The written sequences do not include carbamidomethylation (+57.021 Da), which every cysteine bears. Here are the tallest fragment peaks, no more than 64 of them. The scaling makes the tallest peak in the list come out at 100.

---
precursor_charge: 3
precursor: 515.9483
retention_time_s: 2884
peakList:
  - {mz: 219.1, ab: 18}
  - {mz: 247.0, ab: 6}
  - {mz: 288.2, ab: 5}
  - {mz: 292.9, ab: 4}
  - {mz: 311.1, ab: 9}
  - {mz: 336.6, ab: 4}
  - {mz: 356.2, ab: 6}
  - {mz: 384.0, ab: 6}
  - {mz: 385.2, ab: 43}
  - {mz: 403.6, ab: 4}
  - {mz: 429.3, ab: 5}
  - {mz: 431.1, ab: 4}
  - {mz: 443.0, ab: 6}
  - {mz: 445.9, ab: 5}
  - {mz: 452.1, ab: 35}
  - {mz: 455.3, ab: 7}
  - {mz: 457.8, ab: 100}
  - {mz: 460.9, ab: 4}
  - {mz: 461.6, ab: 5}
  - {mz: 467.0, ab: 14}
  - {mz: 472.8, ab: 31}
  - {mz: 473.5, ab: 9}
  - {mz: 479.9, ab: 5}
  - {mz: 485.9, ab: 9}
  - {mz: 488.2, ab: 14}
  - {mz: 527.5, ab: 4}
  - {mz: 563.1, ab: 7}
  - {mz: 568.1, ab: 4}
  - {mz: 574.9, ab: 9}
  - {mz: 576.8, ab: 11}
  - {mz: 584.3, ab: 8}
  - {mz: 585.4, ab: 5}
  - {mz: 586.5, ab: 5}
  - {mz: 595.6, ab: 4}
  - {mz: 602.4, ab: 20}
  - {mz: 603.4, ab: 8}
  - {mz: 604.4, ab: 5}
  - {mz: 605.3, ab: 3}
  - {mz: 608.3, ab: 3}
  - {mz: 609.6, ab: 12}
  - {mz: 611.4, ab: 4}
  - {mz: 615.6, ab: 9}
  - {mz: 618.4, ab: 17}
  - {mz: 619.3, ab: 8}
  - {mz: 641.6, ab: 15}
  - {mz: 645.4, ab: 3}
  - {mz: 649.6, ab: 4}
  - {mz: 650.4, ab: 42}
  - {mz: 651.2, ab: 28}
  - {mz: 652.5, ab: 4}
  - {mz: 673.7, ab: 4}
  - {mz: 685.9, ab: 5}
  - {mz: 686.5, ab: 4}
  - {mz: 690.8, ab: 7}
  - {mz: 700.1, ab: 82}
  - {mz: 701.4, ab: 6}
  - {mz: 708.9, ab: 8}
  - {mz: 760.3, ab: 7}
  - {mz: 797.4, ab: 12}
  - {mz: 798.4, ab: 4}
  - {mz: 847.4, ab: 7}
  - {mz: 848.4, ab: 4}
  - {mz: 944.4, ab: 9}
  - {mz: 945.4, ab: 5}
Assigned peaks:
311.1: y2
760.3: y6
847.4: y7
944.4: y8
472.8: y8++
650.4: y11++
247.0: b2
602.4: b5
429.3: b8++
618.4: b11++
584.3: b5-H2O
609.6: b11-H2O++
219.1: a2
467.0: y12+++ or b12+++
700.1: y12++ or b12++
603.4: b5 iso1
848.4: y7 iso1
945.4: y8 iso1
First choice: FVKKVPSAKSYYE
Conf.: 99%
Modified residues: none; Molecular formula: C74H112N16O20; Monoisotopic mass: 1544.8239 Da; Bonds covered: 6 of 12; Protein: Elongation factor 3 (tef3, O94489); Position in protein: 634-646; Neutral mass: 1544.823 Da; Residues whose order the peaks leave open: F1-V2, K3-V5, K9-Y11, Y12-E13

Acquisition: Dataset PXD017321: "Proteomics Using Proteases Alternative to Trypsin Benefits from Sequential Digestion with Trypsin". The sample was taken from Schizosaccharomyces pombe OY26. Conditions of this sample: strain: oy26; material: whole cell lysate; extract: in-gel digest with GluC. enzyme=Glu-C. The fragmentation method was CID, and the measurements were made on LTQ Orbitrap Elite. Fragment tolerance: 0.5 m/z.